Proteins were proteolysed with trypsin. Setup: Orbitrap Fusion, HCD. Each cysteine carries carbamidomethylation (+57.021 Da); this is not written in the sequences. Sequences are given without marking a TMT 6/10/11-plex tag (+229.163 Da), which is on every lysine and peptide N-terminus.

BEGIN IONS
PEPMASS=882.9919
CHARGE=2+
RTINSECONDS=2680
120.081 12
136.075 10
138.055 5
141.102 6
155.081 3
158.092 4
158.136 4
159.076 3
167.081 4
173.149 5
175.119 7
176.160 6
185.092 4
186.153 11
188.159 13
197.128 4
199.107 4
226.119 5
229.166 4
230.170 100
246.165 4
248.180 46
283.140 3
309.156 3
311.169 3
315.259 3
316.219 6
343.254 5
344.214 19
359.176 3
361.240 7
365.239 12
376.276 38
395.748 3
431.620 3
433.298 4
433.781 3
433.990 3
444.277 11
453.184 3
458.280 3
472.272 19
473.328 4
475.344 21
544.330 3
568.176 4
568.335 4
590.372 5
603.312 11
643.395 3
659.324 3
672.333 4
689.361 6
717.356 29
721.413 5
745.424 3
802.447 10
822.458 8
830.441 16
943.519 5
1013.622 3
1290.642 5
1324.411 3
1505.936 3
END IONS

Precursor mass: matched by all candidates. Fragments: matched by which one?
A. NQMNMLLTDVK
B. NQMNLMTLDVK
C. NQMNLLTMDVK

Answer: C (NQMNLLTMDVK). Matches (b and y ions) = 8 for A, 9 for B and 12 for C.

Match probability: 99%
Annotation:
| m/z | ion |
|---|---|
| 230.170 | cleaved tag |
| 316.219 | a1 |
| 344.214 | b1 |
| 359.176 | int(MNL) |
| 376.276 | y1 |
| 444.277 | a2 |
| 472.272 | b2 |
| 475.344 | y2 |
| 590.372 | y3 |
| 603.312 | b3 |
| 689.361 | a4 |
| 717.356 | b4 |
| 721.413 | y4 |
| 802.447 | a5 |
| 822.458 | y5 |
| 830.441 | b5 |
| 943.519 | b6 |
| 1290.642 | b9 |